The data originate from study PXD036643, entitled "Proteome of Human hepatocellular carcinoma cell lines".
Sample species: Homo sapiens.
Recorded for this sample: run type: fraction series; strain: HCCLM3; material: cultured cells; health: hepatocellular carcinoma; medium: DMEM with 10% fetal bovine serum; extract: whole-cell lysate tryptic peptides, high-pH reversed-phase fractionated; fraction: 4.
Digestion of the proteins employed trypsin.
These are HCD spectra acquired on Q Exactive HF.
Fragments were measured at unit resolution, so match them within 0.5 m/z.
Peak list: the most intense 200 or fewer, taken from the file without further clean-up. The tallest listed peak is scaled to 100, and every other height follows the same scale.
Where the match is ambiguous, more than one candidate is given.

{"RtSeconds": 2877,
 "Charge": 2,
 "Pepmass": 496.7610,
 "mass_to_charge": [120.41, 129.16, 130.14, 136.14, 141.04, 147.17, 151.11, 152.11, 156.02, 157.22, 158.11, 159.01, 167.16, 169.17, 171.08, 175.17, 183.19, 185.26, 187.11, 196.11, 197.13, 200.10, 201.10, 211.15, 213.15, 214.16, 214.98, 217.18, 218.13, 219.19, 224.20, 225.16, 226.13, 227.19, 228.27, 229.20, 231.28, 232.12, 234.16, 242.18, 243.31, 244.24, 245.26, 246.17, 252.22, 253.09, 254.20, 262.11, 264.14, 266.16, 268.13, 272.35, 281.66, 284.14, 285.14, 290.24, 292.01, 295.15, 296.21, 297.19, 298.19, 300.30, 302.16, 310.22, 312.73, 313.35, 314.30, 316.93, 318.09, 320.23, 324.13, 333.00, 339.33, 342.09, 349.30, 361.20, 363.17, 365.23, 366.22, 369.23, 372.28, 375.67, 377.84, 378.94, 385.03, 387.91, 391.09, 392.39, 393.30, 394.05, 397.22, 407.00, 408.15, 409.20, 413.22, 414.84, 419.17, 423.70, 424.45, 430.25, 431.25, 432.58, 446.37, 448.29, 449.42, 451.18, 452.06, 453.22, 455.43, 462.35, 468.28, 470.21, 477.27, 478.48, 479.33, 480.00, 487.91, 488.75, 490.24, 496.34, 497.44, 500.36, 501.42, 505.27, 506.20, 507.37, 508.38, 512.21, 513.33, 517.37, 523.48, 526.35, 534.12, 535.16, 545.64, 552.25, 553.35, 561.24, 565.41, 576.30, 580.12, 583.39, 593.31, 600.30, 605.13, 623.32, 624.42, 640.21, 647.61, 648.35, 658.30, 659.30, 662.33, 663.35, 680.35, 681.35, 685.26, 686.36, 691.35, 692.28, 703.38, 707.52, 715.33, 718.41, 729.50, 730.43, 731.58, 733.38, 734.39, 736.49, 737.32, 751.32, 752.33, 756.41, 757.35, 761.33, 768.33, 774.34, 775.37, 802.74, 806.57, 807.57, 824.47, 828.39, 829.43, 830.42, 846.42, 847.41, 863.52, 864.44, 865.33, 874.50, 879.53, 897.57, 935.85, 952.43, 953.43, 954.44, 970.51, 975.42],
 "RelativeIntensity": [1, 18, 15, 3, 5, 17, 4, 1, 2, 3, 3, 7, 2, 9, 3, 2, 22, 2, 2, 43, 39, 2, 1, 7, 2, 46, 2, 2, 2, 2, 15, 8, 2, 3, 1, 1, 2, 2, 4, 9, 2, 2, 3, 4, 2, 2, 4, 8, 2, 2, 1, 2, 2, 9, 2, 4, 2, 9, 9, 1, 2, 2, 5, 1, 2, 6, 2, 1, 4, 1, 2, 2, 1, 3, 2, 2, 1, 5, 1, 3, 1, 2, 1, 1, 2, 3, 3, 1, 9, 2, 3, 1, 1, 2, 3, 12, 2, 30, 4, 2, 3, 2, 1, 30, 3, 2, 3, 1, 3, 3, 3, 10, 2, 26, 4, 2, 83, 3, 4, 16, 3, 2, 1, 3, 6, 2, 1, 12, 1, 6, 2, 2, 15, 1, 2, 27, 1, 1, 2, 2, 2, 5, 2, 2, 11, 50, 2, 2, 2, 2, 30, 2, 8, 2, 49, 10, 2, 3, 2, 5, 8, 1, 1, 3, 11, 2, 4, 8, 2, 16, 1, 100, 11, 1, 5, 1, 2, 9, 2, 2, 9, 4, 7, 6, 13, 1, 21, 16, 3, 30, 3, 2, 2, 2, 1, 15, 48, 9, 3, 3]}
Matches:
1. QLAPIWDK, carrying a sodium ion in place of a proton (+21.982 Da) at an undetermined site, probable
Protein match: Protein disulfide-isomerase (P4HB, P07237)
Location: 402-409
Organism: Homo sapiens
Measured neutral mass: 991.507 Da
Labelled peaks: 129.16 y1-18, 147.17 y1, 159.01 Imm-W, 214.16 a2, 224.20 b2-18, 242.18 b2, 284.14 y2, 295.15 b3-18, 296.21 b3-17, 393.30 b4-17, 470.21 y3, 487.91 parent-18(2+), 662.33 y5-18, 680.35 y5, 681.35 y5 M+1, 733.38 y6-18, 751.32 y6, 752.33 y6 M+1, 828.39 b7-18, 829.43 b7-17, 830.42 b7-17 M+1, 846.42 b7, 864.44 y7, 865.33 y7 M+1